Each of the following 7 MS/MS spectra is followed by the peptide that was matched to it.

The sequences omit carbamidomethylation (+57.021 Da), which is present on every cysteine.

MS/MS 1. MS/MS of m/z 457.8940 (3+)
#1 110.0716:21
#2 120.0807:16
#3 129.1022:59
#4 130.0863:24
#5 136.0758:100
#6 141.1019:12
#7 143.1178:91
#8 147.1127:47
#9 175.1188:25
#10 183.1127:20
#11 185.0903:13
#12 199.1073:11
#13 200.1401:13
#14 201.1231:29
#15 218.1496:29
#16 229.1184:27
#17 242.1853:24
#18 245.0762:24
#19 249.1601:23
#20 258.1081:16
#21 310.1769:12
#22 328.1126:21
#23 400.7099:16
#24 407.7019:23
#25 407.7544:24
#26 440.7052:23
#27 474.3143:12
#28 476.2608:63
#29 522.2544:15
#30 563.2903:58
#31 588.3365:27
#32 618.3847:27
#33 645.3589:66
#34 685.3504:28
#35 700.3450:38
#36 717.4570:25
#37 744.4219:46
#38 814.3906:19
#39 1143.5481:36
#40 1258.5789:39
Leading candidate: LDETVNHSPGFR
Reliability: firm, 99%
Fragment annotation:
#1 110.0716:21 <Imm-H>
#2 120.0807:16 <Imm-F>
#3 129.1022:59 <?>
#4 130.0863:24 <?>
#5 136.0758:100 <?>
#6 141.1019:12 <?>
#7 143.1178:91 <?>
#8 147.1127:47 <?>
#9 175.1188:25 <y(1)>
#10 183.1127:20 <?>
#11 185.0903:13 <?>
#12 199.1073:11 <?>
#13 200.1401:13 <?>
#14 201.1231:29 <a(2)>
#15 218.1496:29 <?>
#16 229.1184:27 <b(2)>
#17 242.1853:24 <?>
#18 245.0762:24 <?>
#19 249.1601:23 <?>
#20 258.1081:16 <?>
#21 310.1769:12 <?>
#22 328.1126:21 <?>
#23 400.7099:16 <?>
#24 407.7019:23 <y(7)²⁺>
#25 407.7544:24 <?>
#26 440.7052:23 <?>
#27 474.3143:12 <?>
#28 476.2608:63 <y(4)>
#29 522.2544:15 <?>
#30 563.2903:58 <y(5)>
#31 588.3365:27 <?>
#32 618.3847:27 <?>
#33 645.3589:66 <?>
#34 685.3504:28 <?>
#35 700.3450:38 <y(6)>
#36 717.4570:25 <?>
#37 744.4219:46 <?>
#38 814.3906:19 <y(7)>
#39 1143.5481:36 <y(10)>
#40 1258.5789:39 <y(11)>

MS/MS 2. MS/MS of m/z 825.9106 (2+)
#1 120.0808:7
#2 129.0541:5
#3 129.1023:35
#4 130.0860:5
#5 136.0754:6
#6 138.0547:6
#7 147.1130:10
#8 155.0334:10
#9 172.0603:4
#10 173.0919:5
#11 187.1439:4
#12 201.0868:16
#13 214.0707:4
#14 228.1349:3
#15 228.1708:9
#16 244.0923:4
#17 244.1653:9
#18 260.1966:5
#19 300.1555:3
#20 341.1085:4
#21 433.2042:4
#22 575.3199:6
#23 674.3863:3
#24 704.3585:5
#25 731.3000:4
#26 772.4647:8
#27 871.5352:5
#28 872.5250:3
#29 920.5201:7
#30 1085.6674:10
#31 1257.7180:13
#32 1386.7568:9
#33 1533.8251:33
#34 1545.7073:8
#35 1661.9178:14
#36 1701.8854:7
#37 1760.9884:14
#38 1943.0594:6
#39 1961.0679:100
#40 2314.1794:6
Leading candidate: [Gln->pyro-Glu]-QNDLNYFVIKEER
Reliability: good, 90%
Fragment annotation:
#1 120.0808:7 <Imm-F>
#2 129.0541:5 <?>
#3 129.1023:35 <?>
#4 130.0860:5 <?>
#5 136.0754:6 <Imm-Y>
#6 138.0547:6 <?>
#7 147.1130:10 <?>
#8 155.0334:10 <?>
#9 172.0603:4 <?>
#10 173.0919:5 <?>
#11 187.1439:4 <?>
#12 201.0868:16 <?>
#13 214.0707:4 <?>
#14 228.1349:3 <?>
#15 228.1708:9 <?>
#16 244.0923:4 <?>
#17 244.1653:9 <?>
#18 260.1966:5 <?>
#19 300.1555:3 <?>
#20 341.1085:4 <b(3)>
#21 433.2042:4 <y(3)>
#22 575.3199:6 <?>
#23 674.3863:3 <y(5)>
#24 704.3585:5 <?>
#25 731.3000:4 <b(6)>
#26 772.4647:8 <?>
#27 871.5352:5 <?>
#28 872.5250:3 <?>
#29 920.5201:7 <y(7)>
#30 1085.6674:10 <?>
#31 1257.7180:13 <?>
#32 1386.7568:9 <?>
#33 1533.8251:33 <?>
#34 1545.7073:8 <?>
#35 1661.9178:14 <?>
#36 1701.8854:7 <?>
#37 1760.9884:14 <?>
#38 1943.0594:6 <?>
#39 1961.0679:100 <?>
#40 2314.1794:6 <?>

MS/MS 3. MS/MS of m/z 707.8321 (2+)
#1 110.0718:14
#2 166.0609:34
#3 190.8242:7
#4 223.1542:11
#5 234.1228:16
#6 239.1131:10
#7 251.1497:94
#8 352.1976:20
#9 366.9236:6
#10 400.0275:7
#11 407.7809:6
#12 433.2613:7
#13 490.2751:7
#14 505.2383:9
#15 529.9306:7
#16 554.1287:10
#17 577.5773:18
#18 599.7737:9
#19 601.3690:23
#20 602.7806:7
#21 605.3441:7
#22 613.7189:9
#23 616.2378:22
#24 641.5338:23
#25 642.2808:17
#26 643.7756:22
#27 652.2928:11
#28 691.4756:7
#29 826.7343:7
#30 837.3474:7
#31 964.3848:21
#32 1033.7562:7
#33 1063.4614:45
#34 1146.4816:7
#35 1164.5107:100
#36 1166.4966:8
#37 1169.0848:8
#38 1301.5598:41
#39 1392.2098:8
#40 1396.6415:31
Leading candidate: IHTVQESDENSR
Reliability: good, 90%
Fragment annotation:
#1 110.0718:14 <Imm-H>
#2 166.0609:34 <?>
#3 190.8242:7 <?>
#4 223.1542:11 <a(2)>
#5 234.1228:16 <?>
#6 239.1131:10 <int(HT)>
#7 251.1497:94 <b(2)>
#8 352.1976:20 <b(3)>
#9 366.9236:6 <?>
#10 400.0275:7 <?>
#11 407.7809:6 <?>
#12 433.2613:7 <?>
#13 490.2751:7 <?>
#14 505.2383:9 <y(4)>
#15 529.9306:7 <?>
#16 554.1287:10 <?>
#17 577.5773:18 <?>
#18 599.7737:9 <?>
#19 601.3690:23 <?>
#20 602.7806:7 <?>
#21 605.3441:7 <?>
#22 613.7189:9 <?>
#23 616.2378:22 <?>
#24 641.5338:23 <?>
#25 642.2808:17 <y(11)-H2O²⁺>
#26 643.7756:22 <?>
#27 652.2928:11 <?>
#28 691.4756:7 <?>
#29 826.7343:7 <?>
#30 837.3474:7 <?>
#31 964.3848:21 <?>
#32 1033.7562:7 <?>
#33 1063.4614:45 <y(9)>
#34 1146.4816:7 <?>
#35 1164.5107:100 <y(10)>
#36 1166.4966:8 <?>
#37 1169.0848:8 <?>
#38 1301.5598:41 <y(11)>
#39 1392.2098:8 <?>
#40 1396.6415:31 <?>

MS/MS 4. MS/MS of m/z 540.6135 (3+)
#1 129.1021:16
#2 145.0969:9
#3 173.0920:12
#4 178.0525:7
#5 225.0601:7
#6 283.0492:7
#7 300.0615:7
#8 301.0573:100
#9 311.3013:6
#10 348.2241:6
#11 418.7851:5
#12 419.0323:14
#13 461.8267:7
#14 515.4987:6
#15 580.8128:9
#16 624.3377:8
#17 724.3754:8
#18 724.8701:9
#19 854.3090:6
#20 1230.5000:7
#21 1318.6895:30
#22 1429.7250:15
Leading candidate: ATEASADAKKESAAAAK
Reliability: good, 90%
Fragment annotation:
#1 129.1021:16 <y(1)-H2O>
#2 145.0969:9 <y(3)²⁺>
#3 173.0920:12 <b(2)>
#4 178.0525:7 <?>
#5 225.0601:7 <?>
#6 283.0492:7 <?>
#7 300.0615:7 <?>
#8 301.0573:100 <?>
#9 311.3013:6 <?>
#10 348.2241:6 <?>
#11 418.7851:5 <?>
#12 419.0323:14 <?>
#13 461.8267:7 <?>
#14 515.4987:6 <?>
#15 580.8128:9 <y(12)²⁺>
#16 624.3377:8 <y(13)²⁺>
#17 724.3754:8 <y(15)²⁺>
#18 724.8701:9 <?>
#19 854.3090:6 <?>
#20 1230.5000:7 <?>
#21 1318.6895:30 <y(14)>
#22 1429.7250:15 <y(15)-H2O>

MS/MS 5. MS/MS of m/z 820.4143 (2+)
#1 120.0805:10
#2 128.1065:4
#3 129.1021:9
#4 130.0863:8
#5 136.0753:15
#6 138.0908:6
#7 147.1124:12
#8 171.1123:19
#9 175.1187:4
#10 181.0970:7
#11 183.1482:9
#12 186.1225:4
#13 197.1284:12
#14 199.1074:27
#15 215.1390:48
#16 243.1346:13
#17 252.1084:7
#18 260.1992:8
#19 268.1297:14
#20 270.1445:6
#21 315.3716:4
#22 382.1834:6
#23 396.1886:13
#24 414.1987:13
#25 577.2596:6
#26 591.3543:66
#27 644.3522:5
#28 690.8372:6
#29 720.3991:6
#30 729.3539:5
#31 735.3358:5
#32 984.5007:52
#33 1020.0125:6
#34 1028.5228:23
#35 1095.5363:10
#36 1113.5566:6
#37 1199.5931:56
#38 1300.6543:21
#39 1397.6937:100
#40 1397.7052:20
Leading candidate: ELPTSQYTEPSFLK
Reliability: firm, 99%
Fragment annotation:
#1 120.0805:10 <Imm-F>
#2 128.1065:4 <?>
#3 129.1021:9 <y(1)-H2O>
#4 130.0863:8 <y(1)-NH3>
#5 136.0753:15 <Imm-Y>
#6 138.0908:6 <?>
#7 147.1124:12 <y(1)>
#8 171.1123:19 <int(PT-CO)>
#9 175.1187:4 <?>
#10 181.0970:7 <int(PT-H2O)>
#11 183.1482:9 <?>
#12 186.1225:4 <?>
#13 197.1284:12 <?>
#14 199.1074:27 <int(PT)>
#15 215.1390:48 <a(2)>
#16 243.1346:13 <b(2)>
#17 252.1084:7 <?>
#18 260.1992:8 <y(2)>
#19 268.1297:14 <?>
#20 270.1445:6 <?>
#21 315.3716:4 <?>
#22 382.1834:6 <?>
#23 396.1886:13 <?>
#24 414.1987:13 <int(PTSQ)>
#25 577.2596:6 <int(PTSQY)>
#26 591.3543:66 <y(5)>
#27 644.3522:5 <?>
#28 690.8372:6 <y(12)-NH3²⁺>
#29 720.3991:6 <y(6)>
#30 729.3539:5 <?>
#31 735.3358:5 <?>
#32 984.5007:52 <y(8)>
#33 1020.0125:6 <?>
#34 1028.5228:23 <?>
#35 1095.5363:10 <y(9)-NH3>
#36 1113.5566:6 <?>
#37 1199.5931:56 <y(10)>
#38 1300.6543:21 <y(11)>
#39 1397.6937:100 <y(12)>
#40 1397.7052:20 <?>

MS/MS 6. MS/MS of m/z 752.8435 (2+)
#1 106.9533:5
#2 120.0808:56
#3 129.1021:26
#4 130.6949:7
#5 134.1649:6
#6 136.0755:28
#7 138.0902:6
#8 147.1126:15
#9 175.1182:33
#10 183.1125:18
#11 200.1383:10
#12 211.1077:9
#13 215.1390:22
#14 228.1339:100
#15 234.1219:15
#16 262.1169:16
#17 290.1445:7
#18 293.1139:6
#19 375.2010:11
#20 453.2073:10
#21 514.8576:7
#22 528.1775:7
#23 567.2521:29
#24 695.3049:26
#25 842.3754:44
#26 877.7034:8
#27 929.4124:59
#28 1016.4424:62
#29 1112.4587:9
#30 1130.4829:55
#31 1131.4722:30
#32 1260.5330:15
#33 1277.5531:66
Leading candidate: LNFNSSFQNYDR
Reliability: firm, 99%
Fragment annotation:
#1 106.9533:5 <?>
#2 120.0808:56 <Imm-F>
#3 129.1021:26 <?>
#4 130.6949:7 <?>
#5 134.1649:6 <?>
#6 136.0755:28 <Imm-Y>
#7 138.0902:6 <?>
#8 147.1126:15 <?>
#9 175.1182:33 <y(1)>
#10 183.1125:18 <?>
#11 200.1383:10 <a(2)>
#12 211.1077:9 <b(2)-NH3>
#13 215.1390:22 <?>
#14 228.1339:100 <b(2)>
#15 234.1219:15 <int(NF-CO)>
#16 262.1169:16 <int(NF)>
#17 290.1445:7 <y(2)>
#18 293.1139:6 <?>
#19 375.2010:11 <b(3)>
#20 453.2073:10 <y(3)>
#21 514.8576:7 <?>
#22 528.1775:7 <?>
#23 567.2521:29 <y(4)>
#24 695.3049:26 <y(5)>
#25 842.3754:44 <y(6)>
#26 877.7034:8 <?>
#27 929.4124:59 <y(7)>
#28 1016.4424:62 <y(8)>
#29 1112.4587:9 <?>
#30 1130.4829:55 <y(9)>
#31 1131.4722:30 <?>
#32 1260.5330:15 <y(10)-NH3>
#33 1277.5531:66 <y(10)>

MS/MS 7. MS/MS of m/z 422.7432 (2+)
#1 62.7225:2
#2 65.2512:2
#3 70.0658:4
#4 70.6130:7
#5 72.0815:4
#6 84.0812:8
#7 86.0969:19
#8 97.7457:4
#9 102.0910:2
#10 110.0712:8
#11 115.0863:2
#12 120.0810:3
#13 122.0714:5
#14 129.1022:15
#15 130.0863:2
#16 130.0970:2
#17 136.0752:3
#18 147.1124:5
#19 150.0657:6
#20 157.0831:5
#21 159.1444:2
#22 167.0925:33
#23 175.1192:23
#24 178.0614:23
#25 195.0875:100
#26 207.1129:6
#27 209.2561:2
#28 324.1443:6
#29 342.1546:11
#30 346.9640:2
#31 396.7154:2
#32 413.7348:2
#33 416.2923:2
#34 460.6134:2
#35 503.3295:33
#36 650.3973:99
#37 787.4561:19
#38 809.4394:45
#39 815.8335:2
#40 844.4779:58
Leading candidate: GHFSLKR
Reliability: firm, 99%
Fragment annotation:
#1 62.7225:2 <?>
#2 65.2512:2 <?>
#3 70.0658:4 <?>
#4 70.6130:7 <?>
#5 72.0815:4 <?>
#6 84.0812:8 <Imm-K-NH3>
#7 86.0969:19 <Imm-L/I>
#8 97.7457:4 <?>
#9 102.0910:2 <?>
#10 110.0712:8 <Imm-H>
#11 115.0863:2 <?>
#12 120.0810:3 <Imm-F>
#13 122.0714:5 <?>
#14 129.1022:15 <?>
#15 130.0863:2 <?>
#16 130.0970:2 <?>
#17 136.0752:3 <?>
#18 147.1124:5 <?>
#19 150.0657:6 <?>
#20 157.0831:5 <?>
#21 159.1444:2 <?>
#22 167.0925:33 <a(2)>
#23 175.1192:23 <y(1)>
#24 178.0614:23 <?>
#25 195.0875:100 <b(2)>
#26 207.1129:6 <?>
#27 209.2561:2 <?>
#28 324.1443:6 <b(3)-H2O>
#29 342.1546:11 <b(3)>
#30 346.9640:2 <?>
#31 396.7154:2 <?>
#32 413.7348:2 <p-H2O²⁺>
#33 416.2923:2 <?>
#34 460.6134:2 <?>
#35 503.3295:33 <y(4)>
#36 650.3973:99 <y(5)>
#37 787.4561:19 <y(6)>
#38 809.4394:45 <?>
#39 815.8335:2 <?>
#40 844.4779:58 <p>

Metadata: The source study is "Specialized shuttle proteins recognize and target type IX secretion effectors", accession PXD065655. The sample originates from Flavobacterium johnsoniae. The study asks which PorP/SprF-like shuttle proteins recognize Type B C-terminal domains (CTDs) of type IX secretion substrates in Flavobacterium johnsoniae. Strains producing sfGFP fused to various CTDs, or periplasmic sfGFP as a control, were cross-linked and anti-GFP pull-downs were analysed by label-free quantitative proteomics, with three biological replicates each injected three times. The sample was digested using trypsin. Which instrument? Q Exactive Plus. Processing: isotope clusters collapsed and converted to charge 1; other peaks left as measured.